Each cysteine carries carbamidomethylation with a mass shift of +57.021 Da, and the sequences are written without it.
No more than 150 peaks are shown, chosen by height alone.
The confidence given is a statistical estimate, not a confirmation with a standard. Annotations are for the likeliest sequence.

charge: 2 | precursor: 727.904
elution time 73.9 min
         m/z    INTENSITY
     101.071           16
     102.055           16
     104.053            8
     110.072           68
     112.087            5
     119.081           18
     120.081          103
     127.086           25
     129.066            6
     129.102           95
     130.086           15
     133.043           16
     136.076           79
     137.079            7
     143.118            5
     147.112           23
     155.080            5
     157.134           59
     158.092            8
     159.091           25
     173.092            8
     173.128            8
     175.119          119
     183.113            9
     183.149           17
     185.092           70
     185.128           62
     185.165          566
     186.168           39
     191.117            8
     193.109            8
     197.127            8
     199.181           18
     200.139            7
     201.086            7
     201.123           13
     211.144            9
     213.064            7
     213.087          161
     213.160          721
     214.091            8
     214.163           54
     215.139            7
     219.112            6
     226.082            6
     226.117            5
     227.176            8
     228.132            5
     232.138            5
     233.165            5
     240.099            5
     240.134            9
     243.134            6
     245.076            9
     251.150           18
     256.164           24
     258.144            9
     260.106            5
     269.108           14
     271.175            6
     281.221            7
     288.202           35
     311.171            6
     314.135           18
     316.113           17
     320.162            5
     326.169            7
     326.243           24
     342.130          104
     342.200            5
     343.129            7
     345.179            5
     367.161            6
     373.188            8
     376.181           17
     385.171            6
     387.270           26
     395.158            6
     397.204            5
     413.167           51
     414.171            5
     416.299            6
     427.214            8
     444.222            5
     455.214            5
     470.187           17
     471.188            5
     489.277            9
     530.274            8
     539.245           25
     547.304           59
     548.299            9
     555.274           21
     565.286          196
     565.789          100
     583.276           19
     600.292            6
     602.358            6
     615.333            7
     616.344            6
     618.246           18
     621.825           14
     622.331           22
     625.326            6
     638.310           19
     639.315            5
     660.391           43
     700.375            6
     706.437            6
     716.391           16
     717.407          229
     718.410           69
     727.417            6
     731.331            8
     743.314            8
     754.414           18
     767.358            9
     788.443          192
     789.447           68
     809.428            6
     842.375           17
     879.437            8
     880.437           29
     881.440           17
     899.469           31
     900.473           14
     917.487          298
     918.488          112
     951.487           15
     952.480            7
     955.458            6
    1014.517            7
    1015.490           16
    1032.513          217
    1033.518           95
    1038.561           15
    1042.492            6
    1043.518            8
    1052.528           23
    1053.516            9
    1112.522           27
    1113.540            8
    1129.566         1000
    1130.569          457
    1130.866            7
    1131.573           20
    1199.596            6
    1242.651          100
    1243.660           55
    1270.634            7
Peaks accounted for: 175.119 y1; 288.202 y2; 387.270 y3; 547.304 y4; 660.391 y5; 717.407 y6; 788.443 y7; 917.487 y8; 1032.513 y9; 1129.566 y10; 565.286 y10^2; 1242.651 y11; 621.825 y11^2; 213.160 b2; 326.243 b3; 158.092 y1-NH3; 271.175 y2-NH3; 530.274 y4-NH3; 700.375 y6-NH3; 899.469 y8-H2O; 1015.490 y9-NH3; 185.165 a2; 101.071 int. AG-CO; 129.066 int. AG; 173.092 int. EA-CO; 183.149 int. IP-CO; 185.092 int. PD-CO; 199.181 int. II-CO; 201.086 int. EA; 211.144 int. IP; 213.087 int. PD; 227.176 int. II; 245.076 int. DE; 260.106 int. CV; 316.113 int. DEA; 326.169 int. IPD; 342.130 int. PDE; 373.188 int. LCV; 413.167 int. PDEA; 455.214 int. IPDE; 470.187 int. PDEAG; 583.276 int. PDEAGL; 102.055 imm. E; 112.087 imm. R-NH3; 133.043 imm. C(cam); 186.168 a2 isotope; 214.091 int. PD isotope; 214.163 b2 isotope; 414.171 int. PDEA isotope; 471.188 int. PDEAG isotope; 565.789 y10^2 isotope; 718.410 y6 isotope; 789.447 y7 isotope; 900.473 y8-H2O isotope; 918.488 y8 isotope; 1033.518 y9 isotope; 1130.569 y10 isotope; 1131.573 y10 2nd isotope; 1243.660 y11 isotope
Leading candidate: VIIPDEAGLCVLR (prob. 99%)
Formula: C64H111N17O19S
Monoisotopic mass: 1453.7963 Da
Intensity explained: 81%
Backbone bonds with an ion: 11 of 12
Order not fixed by the main ion series: V1-I2

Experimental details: The origin of the sample is Dreissena polymorpha. Proteins were digested with trypsin. The peptides were measured on Q Exactive HF.